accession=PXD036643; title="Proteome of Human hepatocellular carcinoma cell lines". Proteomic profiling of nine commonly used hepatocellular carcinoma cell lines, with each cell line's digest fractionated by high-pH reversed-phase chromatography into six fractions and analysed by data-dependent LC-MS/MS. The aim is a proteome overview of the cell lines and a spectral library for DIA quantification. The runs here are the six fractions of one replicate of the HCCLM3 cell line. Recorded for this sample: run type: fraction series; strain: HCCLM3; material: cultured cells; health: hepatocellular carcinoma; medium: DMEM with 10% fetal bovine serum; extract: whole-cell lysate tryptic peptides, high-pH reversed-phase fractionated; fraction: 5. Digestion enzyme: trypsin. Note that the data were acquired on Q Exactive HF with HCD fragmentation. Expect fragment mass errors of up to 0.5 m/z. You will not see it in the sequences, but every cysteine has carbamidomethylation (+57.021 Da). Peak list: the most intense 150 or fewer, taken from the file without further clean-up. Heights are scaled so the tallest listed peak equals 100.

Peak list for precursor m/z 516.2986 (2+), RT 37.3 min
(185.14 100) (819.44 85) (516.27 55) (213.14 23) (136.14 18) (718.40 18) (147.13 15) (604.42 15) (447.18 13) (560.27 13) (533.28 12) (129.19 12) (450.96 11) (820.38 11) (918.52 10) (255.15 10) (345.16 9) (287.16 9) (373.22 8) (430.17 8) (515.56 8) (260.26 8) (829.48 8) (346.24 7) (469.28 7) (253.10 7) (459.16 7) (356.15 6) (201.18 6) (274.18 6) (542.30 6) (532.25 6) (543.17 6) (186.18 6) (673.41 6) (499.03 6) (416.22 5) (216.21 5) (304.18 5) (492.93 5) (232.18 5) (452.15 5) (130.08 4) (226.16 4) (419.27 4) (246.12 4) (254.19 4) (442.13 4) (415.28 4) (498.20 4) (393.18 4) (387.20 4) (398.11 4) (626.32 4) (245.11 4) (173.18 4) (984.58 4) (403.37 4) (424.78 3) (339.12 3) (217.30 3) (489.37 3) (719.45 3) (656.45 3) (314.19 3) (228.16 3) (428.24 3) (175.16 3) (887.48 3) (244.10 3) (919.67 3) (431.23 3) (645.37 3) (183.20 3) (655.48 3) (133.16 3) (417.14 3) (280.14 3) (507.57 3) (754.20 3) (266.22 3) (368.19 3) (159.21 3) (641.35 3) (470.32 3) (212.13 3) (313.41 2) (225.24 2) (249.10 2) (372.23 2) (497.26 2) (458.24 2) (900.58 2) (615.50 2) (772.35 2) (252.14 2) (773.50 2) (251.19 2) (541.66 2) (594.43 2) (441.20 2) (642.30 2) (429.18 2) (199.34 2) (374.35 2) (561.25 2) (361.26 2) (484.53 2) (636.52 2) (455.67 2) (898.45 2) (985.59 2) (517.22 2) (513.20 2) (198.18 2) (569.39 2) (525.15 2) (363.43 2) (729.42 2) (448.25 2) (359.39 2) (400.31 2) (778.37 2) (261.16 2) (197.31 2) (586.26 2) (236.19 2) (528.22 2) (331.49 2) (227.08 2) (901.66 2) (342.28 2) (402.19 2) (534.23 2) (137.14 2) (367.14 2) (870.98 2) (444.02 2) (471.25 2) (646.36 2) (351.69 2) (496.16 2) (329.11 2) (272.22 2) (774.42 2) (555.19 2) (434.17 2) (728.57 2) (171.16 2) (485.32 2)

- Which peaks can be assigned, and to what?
  147.13 is y1, 260.26 is y2, 373.22 is y3, 533.28 is y4, 604.42 is y5, 718.40 is y6, 819.44 is y7, 918.52 is y8, 213.14 is b2, 314.19 is b3, 428.24 is b4, 772.35 is b7, 129.19 is y1-H2O, 450.96 is y8-H2O 2+, 641.35 is b6-H2O, 185.14 is a2, 374.35 is y3 M+1, 534.23 is y4 M+1, 719.45 is y6 M+1, 820.38 is y7 M+1, 919.67 is y8 M+1

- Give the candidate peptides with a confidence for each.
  {"LVTNACLIK": 0.99}

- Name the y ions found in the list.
  y1, y2, y3, y4, y5, y6, y7 and y8.

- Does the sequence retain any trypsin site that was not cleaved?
  Count: 0.